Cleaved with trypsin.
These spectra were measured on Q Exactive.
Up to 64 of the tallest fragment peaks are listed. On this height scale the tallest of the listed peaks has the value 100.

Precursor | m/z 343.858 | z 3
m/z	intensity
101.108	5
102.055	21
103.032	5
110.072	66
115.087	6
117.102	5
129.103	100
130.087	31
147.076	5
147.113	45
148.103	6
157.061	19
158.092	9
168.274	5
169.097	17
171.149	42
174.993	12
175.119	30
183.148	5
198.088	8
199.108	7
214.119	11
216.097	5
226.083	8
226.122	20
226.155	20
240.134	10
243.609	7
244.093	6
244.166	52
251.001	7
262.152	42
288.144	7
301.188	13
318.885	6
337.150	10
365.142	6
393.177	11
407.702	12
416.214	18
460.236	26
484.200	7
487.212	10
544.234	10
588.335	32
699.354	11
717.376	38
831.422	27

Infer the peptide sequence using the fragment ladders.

A precursor at m/z 343.858 with charge 3+ means a neutral mass of 1028.552 Da.

The y-ion series, read from the C-terminus, with a start of 19.018 (water plus a proton):
y1 147.113: +128.095 = K
y2 244.166: +97.053 = P
y4 460.236: +216.070 = a gap that fits D + T, or E + S (order open)
y5 588.335: +128.099 = K
y6 717.376: +129.041 = E
y7 831.422: +114.046 = N
Subtract the last y ion from the whole peptide (MH+): 198.14 = a mass that would fit V + V

Partial sequence: [198.14]NEK[216.070]PK.

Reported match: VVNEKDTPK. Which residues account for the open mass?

- VV: calculated 198.137, observed 198.14
- DT: calculated 216.075, observed 216.070
The peptide's calculated mass is 1028.550 Da.

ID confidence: 99%
Labelled peaks:
129.103 → y1-H2O
244.166 → y2
147.113 → y1
171.149 → a2
717.376 → y6
588.335 → y5
130.087 → y1-NH3
831.422 → y7
460.236 → y4
102.055 → Imm-E
226.155 → y2-H2O
416.214 → y7++
407.702 → y7-NH3++
487.212 → int(NEKD)
101.108 → Imm-K